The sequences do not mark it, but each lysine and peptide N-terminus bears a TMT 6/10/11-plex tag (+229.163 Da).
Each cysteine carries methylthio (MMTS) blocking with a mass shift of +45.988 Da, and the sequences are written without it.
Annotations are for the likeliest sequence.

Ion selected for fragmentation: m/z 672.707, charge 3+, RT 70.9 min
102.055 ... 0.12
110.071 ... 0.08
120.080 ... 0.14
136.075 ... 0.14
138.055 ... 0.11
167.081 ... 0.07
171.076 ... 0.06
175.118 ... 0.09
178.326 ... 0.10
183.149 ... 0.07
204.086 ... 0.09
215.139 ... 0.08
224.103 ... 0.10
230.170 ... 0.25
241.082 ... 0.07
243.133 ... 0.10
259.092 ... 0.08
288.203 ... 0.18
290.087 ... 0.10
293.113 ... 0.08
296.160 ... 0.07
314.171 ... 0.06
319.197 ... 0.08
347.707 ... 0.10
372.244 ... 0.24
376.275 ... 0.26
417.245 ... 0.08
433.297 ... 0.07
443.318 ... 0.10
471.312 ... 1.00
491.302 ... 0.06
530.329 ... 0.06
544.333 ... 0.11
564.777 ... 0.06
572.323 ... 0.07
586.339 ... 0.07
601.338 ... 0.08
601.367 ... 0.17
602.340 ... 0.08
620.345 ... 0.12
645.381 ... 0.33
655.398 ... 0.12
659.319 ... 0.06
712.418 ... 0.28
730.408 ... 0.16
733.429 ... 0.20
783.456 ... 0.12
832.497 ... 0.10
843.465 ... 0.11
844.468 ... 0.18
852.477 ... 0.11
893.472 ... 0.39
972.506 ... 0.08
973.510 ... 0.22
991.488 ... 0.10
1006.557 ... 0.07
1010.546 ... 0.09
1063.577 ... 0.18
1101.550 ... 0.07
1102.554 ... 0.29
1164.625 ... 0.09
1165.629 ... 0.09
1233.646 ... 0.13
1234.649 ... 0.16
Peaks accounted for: 102.055 [imm E], 136.075 [imm Y], 171.076 [int S[Dehydrated]T], 175.118 [y_1], 215.139 [int LE-CO], 230.170 [cleaved tag], 243.133 [int LE], 288.203 [y_2], 293.113 [int YE], 296.160 [int EAL-H2O], 314.171 [int EAL], 372.244 [b_2], 417.245 [y_3], 443.318 [a_3], 471.312 [b_3], 530.329 [y_4], 601.367 [y_5], 655.398 [b_5], 712.418 [b_6], 730.408 [y_6], 783.456 [b_7], 852.477 [b_8], 893.472 [y_7], 1006.557 [y_8], 1010.546 [b_10], 1063.577 [y_9], 1164.625 [y_10], 1165.629 [y_10 iso1], 1233.646 [y_11], 1234.649 [y_11 iso1]
Peptide call: AAVPSGAS[Dehydrated]TGIYEALELR (85%)
Mods: dehydration on S8
Elemental formula: C87[13C]4H147N22[15N]O28
Theoretical neutral mass: 2015.0890 Da
Bond coverage: 15 of 17
Precursor neutral mass: 2015.099 Da
Order not shown by the fragments: A1-A2, P4-S5

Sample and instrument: The sample was taken from Mus musculus. Conditions of this sample: strain: C57BL/6J; material: quadriceps muscle; extract: TiO2 phosphopeptide enrichment (acetyl-lysine flow-through); sex: male; mixed groups: young, aged, aged + Corylin, pooled reference. Proteins were proteolysed with trypsin. Note that the instrument was Orbitrap Fusion Lumos.